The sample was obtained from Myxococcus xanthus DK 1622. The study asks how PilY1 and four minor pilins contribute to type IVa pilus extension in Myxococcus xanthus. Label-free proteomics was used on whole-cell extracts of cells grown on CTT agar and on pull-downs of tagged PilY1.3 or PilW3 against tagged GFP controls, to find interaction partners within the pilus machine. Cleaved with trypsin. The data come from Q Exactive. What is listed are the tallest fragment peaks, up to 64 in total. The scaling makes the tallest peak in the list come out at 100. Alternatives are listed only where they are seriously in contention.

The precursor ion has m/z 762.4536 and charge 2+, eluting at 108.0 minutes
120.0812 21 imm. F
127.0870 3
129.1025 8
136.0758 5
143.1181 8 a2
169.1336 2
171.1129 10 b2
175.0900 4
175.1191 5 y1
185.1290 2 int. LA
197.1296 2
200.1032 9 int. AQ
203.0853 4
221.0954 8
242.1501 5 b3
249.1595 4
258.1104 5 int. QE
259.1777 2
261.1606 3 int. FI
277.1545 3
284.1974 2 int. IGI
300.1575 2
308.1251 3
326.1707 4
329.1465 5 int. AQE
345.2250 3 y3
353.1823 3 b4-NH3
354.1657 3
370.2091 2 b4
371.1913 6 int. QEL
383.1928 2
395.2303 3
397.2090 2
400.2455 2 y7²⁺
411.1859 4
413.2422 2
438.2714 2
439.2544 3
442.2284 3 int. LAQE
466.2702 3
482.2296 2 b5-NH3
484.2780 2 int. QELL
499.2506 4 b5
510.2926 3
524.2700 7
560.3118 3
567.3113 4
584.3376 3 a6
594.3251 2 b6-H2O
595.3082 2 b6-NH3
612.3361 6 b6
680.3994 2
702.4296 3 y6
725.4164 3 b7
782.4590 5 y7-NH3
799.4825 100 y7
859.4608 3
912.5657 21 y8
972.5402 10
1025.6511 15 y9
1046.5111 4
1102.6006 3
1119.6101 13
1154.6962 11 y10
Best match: GLAQELLPPFIGIR
Confidence: 0.99
Competing matches: -
PTMs: none
Precursor mass error: +3.6 ppm
Intensity explained: 68%
Backbone bonds with an ion: 9 of 13
Protein: Phosphoenolpyruvate kinase (MXAN_6823, Q1CXD3)
Species: Myxococcus xanthus
Measured neutral mass: 1522.893 Da
Residues the ladder does not order: G1-L2, P9-I11, G12-I13